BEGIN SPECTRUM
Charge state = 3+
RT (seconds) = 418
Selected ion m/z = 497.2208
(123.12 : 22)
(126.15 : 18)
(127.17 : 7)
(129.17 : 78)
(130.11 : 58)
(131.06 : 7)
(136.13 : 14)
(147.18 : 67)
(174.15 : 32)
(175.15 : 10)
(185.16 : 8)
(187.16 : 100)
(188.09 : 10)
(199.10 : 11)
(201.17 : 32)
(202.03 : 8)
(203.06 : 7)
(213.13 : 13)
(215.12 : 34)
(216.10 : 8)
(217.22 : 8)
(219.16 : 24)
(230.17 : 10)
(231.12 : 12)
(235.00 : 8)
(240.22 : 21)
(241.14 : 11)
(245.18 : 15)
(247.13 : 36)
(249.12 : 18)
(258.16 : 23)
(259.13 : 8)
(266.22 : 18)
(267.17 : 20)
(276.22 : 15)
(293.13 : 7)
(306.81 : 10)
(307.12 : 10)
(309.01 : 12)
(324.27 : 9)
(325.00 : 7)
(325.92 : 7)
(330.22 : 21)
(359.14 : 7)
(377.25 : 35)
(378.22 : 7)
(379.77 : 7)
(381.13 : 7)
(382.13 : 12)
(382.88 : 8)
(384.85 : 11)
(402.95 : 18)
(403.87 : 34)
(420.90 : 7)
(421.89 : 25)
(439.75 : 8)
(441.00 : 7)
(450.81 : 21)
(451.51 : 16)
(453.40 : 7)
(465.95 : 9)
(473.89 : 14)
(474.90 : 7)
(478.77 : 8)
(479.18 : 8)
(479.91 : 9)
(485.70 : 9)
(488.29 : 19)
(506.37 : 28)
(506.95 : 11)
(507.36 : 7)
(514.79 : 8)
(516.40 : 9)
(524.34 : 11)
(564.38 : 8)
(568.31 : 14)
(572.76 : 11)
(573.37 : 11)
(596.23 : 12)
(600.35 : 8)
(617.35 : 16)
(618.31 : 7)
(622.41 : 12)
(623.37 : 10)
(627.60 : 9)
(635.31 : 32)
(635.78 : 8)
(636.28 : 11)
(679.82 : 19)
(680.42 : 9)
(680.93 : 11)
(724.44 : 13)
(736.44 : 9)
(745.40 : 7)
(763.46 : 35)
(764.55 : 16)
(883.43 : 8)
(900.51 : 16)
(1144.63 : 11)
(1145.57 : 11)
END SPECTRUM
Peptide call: MDVDEHKEETEK (confidence 99%)
Molecular formula: C60H96N16O26S | Calculated mass: 1488.6402 Da | Precursor mass error: +0.2 ppm | Matched intensity: 34% | Protein match: Myoneurin isoform X1 (552675, A0A7M7GKJ7) | Precursor neutral mass: 1488.641 Da | Order not fixed by the main ion series: D4-E5
Peak annotations: 129.17 y1-H2O; 147.18 y1; 219.16 a2; 247.13 b2; 258.16 y2-H2O; 276.22 y2; 377.25 y3; 378.22 y3 iso1; 450.81 y7²⁺; 488.29 y4-H2O; 506.37 y4; 572.76 y9²⁺; 617.35 y5-H2O; 622.41 y10²⁺; 635.31 y5; 679.82 y11²⁺; 745.40 y6-H2O; 763.46 y6; 764.55 y6 iso1; 883.43 y7-NH3; 900.51 y7; 1144.63 y9

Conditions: This sample is of Apis mellifera origin. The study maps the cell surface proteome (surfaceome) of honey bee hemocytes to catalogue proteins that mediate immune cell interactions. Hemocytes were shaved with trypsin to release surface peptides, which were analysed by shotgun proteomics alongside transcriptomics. Sample conditions: material: hemocytes; extract: cell-surface tryptic shaving peptides. Digestion of the proteins employed trypsin. The measurements used Orbitrap Exploris 240 as the mass spectrometer and HCD for fragmentation. Fragments were measured at unit resolution, so match them within 0.5 m/z.